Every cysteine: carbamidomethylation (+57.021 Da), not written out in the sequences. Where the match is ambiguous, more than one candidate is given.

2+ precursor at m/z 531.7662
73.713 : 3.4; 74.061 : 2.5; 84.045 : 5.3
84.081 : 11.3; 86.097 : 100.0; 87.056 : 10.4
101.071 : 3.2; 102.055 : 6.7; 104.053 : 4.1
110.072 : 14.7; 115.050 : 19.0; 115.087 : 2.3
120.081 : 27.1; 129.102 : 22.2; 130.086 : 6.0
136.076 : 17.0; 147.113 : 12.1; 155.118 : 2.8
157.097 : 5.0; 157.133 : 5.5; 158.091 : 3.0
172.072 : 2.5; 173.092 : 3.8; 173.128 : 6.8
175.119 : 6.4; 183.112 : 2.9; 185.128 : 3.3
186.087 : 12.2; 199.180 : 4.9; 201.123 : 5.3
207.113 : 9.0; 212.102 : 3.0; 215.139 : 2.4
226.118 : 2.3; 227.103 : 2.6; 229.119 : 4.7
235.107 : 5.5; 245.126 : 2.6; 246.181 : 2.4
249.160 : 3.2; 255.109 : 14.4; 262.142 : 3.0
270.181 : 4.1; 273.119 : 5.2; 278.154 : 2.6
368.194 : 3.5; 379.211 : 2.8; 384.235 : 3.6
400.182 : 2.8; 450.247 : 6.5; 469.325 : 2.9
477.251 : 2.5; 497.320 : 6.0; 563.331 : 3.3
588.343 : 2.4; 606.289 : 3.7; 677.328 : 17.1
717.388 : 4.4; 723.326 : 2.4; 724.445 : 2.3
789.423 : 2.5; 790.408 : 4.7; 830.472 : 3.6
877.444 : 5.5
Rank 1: [Carbamyl]-AASIAEQAMK (confidence 0.85); other (confidence 0.15)
Chemical formula: C43H75N13O16S; Monoisotopic mass: 1061.5175 Da; Error: +0.3 ppm; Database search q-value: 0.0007; Measured neutral mass: 1061.518 Da; Residues the ladder does not order: Q7-A8
Annotated peaks: 147.113 is y1, 278.154 is y2, 477.251 is y4, 606.289 is y5, 677.328 is y6, 790.408 is y7, 877.444 is y8, 115.050 is b1, 186.087 is b2, 273.119 is b3, 129.102 is y1-H2O, 130.086 is y1-NH3, 255.109 is b3-H2O, 368.194 is b4-H2O, 87.056 is a1, 158.091 is a2, 245.126 is a3, 157.133 is internal IA-CO, 173.128 is internal SI-CO, 183.112 is internal SI-H2O, 185.128 is internal IA, 201.123 is internal SI, 400.182 is internal AEQA, 84.045 is immonium E-H2O, 84.081 is immonium K-NH3, 86.097 is immonium L/I, 101.071 is immonium Q, 102.055 is immonium E, 104.053 is immonium M

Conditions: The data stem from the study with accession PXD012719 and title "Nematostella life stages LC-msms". The sample originates from Nematostella vectensis. For digestion, trypsin was used. These spectra were measured on Q Exactive. Note that fragments of known charge are reported as if singly charged.